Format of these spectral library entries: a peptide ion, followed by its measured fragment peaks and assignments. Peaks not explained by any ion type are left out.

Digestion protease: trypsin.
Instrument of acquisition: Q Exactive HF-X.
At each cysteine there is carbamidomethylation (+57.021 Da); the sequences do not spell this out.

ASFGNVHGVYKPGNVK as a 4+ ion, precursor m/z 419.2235
x 110.071 I 39 annotation H immonium
x 120.080 I 100 annotation F immonium
x 129.101 I 56 annotation y1-H2O+
x 130.085 I 16 annotation y1-NH3+
x 131.080 I 17 annotation a2+
x 136.075 I 31 annotation Y immonium
x 147.112 I 22 annotation y1+
x 159.075 I 13 annotation b2+
x 246.181 I 6 annotation y2+
x 257.652 I 7 annotation y5++
x 269.123 I 9 annotation internal PGN
x 368.191 I 7 annotation internal PGNV
x 408.196 I 5 annotation internal GNVH
x 514.294 I 43 annotation y5+
x 549.805 I 18 annotation y10++
x 642.393 I 5 annotation y6+
x 684.869 I 14 annotation y13++
x 961.538 I 15 annotation y9+
Conf.: very strong, 99%

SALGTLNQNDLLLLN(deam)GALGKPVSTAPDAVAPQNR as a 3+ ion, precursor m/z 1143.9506
x 159.076 I 11 annotation b2+
x 186.122 I 21 annotation internal GK
x 244.091 I 11 annotation internal N(deam)GA
x 254.149 I 16 annotation b3-H2O+
x 272.160 I 13 annotation b3+
x 299.205 I 9 annotation internal LGK
x 329.181 I 11 annotation b4+
x 343.158 I 6 annotation internal NDL
x 357.177 I 9 annotation internal LN(deam)GA
x 386.203 I 9 annotation internal GTLN
x 412.218 I 25 annotation b5-H2O+
x 430.226 I 9 annotation b5+
x 456.243 I 9 annotation internal NDLL
x 514.271 I 38 annotation y4+
x 525.300 I 14 annotation b6-H2O+
x 585.312 I 23 annotation y5+
x 657.353 I 6 annotation b7+
x 684.380 I 6 annotation y6+
x 711.867 I 5 annotation y14++
x 755.412 I 44 annotation y7+
x 775.911 I 8 annotation y15++
x 860.964 I 9 annotation y17++
x 896.471 I 6 annotation y18++
x 924.985 I 36 annotation y19++
x 967.489 I 57 annotation y9+
x 982.508 I 33 annotation y20++
x 1038.525 I 13 annotation y10+
x 1039.052 I 21 annotation y21++
x 1095.586 I 21 annotation y22++
x 1139.563 I 8 annotation y11+
x 1152.126 I 13 annotation y23++
x 1208.671 I 10 annotation y24++
x 1223.644 I 7 annotation b25-NH3++
x 1226.588 I 17 annotation y12+
x 1266.173 I 7 annotation y25++
x 1323.181 I 6 annotation y26++
x 1336.683 I 6 annotation b13-NH3+
x 1378.701 I 7 annotation y27-NH3++
x 1422.723 I 100 annotation y14+
x 1607.827 I 6 annotation y16+
x 1848.942 I 9 annotation y19+
Conf.: very strong, 99%